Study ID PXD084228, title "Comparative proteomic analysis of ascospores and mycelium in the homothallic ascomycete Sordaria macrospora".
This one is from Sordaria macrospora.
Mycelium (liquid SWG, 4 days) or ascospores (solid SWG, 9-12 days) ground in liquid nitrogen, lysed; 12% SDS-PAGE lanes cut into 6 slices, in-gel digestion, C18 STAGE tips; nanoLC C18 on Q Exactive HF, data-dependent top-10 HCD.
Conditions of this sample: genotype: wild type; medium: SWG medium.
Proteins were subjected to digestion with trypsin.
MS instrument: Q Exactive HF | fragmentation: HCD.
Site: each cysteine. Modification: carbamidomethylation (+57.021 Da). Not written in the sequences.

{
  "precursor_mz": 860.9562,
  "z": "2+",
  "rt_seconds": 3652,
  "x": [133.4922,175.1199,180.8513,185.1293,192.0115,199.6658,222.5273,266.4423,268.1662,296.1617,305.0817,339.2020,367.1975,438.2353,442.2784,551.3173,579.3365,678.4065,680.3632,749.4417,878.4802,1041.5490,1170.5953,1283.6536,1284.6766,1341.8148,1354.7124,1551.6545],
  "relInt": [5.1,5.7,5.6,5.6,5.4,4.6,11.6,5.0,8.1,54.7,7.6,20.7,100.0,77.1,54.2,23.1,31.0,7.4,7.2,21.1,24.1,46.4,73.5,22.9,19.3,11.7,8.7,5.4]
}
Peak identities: y1+ +R (175.12), y4+ +PAV (442.28), y5+ +H (579.34), y6+ +V (678.41), y7+ +A (749.44), y8+ +E (878.48), y9+ +Y (1041.55), y10+ +E (1170.60), y12+ +AI (1354.71), b3+ +(-17.03)-QLA (296.16), b4+ +A (367.20), b5+ +A (438.24), b6+ +I (551.32), b7+ +E (680.36), a3+ (268.17), a4+ (339.20), internal LA (185.13)
Plausible peptides:
#1 (-17.03)-QLAAAIEYEAVHPAVR	very strong
Calculated mass: 1719.8944 Da
Intensity explained: 85%
Cleavages seen: 11 of 15
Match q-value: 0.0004
Species: Sordaria macrospora
Neutral mass: 1719.898 Da
Residues whose order the peaks leave open: Q1-A3, P13-V15